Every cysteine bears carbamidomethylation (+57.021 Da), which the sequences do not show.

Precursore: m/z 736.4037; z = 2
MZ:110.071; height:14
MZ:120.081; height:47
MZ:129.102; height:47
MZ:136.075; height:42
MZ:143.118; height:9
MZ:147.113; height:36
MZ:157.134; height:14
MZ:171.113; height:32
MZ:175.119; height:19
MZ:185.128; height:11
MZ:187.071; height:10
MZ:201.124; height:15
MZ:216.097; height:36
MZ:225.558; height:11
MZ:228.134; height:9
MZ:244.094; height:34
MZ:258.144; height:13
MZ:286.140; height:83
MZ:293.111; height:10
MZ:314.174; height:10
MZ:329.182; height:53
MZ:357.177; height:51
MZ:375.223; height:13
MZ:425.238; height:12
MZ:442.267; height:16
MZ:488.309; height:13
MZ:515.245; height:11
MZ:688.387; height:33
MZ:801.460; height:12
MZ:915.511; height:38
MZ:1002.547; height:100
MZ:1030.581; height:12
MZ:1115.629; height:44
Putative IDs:
1. LGDALSNLAEIVEK - 0.99
Mods: none; Monoisotopic mass: 1470.7930 Da; Explained intensity: 72%; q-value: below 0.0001; Precursor neutral mass: 1470.793 Da
Assignments: 147.113 y1 | 375.223 y3 | 488.309 y4 | 688.387 y6 | 915.511 y8 | 1002.547 y9 | 1115.629 y10 | 171.113 b2 | 286.140 b3 | 357.177 b4 | 129.102 y1-H2O | 143.118 a2 | 258.144 a3 | 329.182 a4 | 157.134 internal-AL-CO | 185.128 internal-AL | 187.071 internal-DA | 201.124 internal-LS | 228.134 internal-NL | 244.094 internal-GDA

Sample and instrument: The sample is from Solanum lycopersicum. Conditions of this sample: strain: Micro-Tom; material: stamens from 10 mm floral buds. Cleavage enzyme: trypsin. Instrument = Q Exactive.